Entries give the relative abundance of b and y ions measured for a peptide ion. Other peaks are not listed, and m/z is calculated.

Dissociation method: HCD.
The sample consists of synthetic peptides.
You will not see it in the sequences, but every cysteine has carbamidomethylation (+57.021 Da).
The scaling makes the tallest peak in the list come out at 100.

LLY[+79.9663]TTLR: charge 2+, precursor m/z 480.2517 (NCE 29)
175.12 6 y1
227.18 12 b2
288.20 2 y2
389.25 5 y3
423.71 35 y6^2
470.21 5 b3
490.30 18 y4
733.33 100 y5
846.41 42 y6

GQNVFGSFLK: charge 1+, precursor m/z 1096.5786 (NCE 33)
147.11 19 y1
186.09 53 b2
260.20 34 y2
300.13 92 b3
399.20 48 b4
407.27 32 y3
494.30 41 y4
551.32 92 y5
690.32 21 b7
698.39 100 y6
797.46 25 y7
837.39 15 b8
911.50 19 y8

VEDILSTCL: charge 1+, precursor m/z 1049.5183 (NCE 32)
229.12 26 b2
292.13 35 y2
344.15 100 b3
393.18 10 y3
457.23 44 b4
480.21 4 y4
570.31 11 b5
593.30 5 y5
657.35 4 b6

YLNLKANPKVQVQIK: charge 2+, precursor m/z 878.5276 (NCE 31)
147.11 12 y1
260.20 19 y2
277.15 36 b2
388.26 20 y3
391.20 100 b3
487.32 14 y4
504.28 20 b4
562.84 5 y10^2
571.34 5 b10^2
615.38 23 y5
626.89 14 y11^2
632.38 8 b5
635.37 5 b11^2
683.43 11 y12^2
684.90 8 b12^2
703.41 28 b6
714.45 11 y6
740.45 34 y13^2
748.93 22 b13^2
797.00 8 y14^2
805.47 5 b14^2
817.46 34 b7
939.60 53 y8
1042.60 6 b9
1053.64 27 y9
1124.68 56 y10
1141.67 8 b10
1252.77 31 y11
1269.73 8 b11
1365.86 5 y12
1368.80 6 b12
1496.86 5 b13

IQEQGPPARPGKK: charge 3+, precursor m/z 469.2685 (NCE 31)
147.11 17 y1
242.15 45 b2
371.19 6 b3
377.24 4 y7^2
425.77 34 y8^2
429.28 13 y4
454.28 52 y9^2
518.31 22 y10^2
582.83 100 y11^2
585.38 4 y5
630.35 6 b12^2
646.86 45 y12^2
656.42 4 y6
753.47 26 y7
850.53 16 y8
907.55 34 y9
1035.61 3 y10

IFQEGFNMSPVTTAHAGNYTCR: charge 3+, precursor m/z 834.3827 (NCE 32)
175.12 20 y1
261.16 56 b2
335.15 9 y2
389.22 32 b3
436.20 9 y3
489.71 22 y8^2
518.26 9 b4
525.23 6 y9^2
575.76 7 y10^2
599.26 10 y4
626.28 26 y11^2
675.81 5 y12^2
713.30 6 y5
724.34 100 y13^2
767.86 69 y14^2
770.33 67 y6
833.38 27 y15^2
841.36 90 y7
890.40 31 y16^2
963.93 12 y17^2
978.42 90 y8
992.44 34 y18^2
1049.46 46 y9
1056.96 18 y19^2
1150.51 46 y10
1151.52 26 b10
1251.55 55 y11
1350.62 10 y12
1351.64 5 b12
1447.67 95 y13
1534.71 29 y14
1665.75 6 y15

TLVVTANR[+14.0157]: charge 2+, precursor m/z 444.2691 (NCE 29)
189.13 6 y1
215.14 57 b2
303.18 1 y2
314.21 13 b3
374.21 8 y3
475.26 47 y4
574.33 73 y5
673.40 100 y6
786.48 1 y7

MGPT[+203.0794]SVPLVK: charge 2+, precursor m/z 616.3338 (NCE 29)
147.11 6 y1
189.07 3 b2
246.18 4 y2
456.32 100 y4
555.39 5 y5
642.42 14 y6

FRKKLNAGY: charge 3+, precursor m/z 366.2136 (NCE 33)
182.08 100 y1
239.10 19 y2
280.69 6 b4^2
304.18 18 b2
337.23 7 b5^2
394.25 12 b6^2
429.77 8 b7^2
432.27 12 b3
458.28 43 b8^2
560.37 7 b4
673.45 8 b5

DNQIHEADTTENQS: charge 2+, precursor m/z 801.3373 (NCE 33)
106.05 13 y1
230.08 28 b2
234.11 45 y2
348.15 28 y3
358.14 78 b3
471.22 28 b4
608.28 70 b5
737.32 96 b6
748.82 26 b13^2
808.36 79 b7
923.39 100 b8
1024.43 54 b9
1125.48 27 b10
1254.52 48 b11
1368.57 40 b12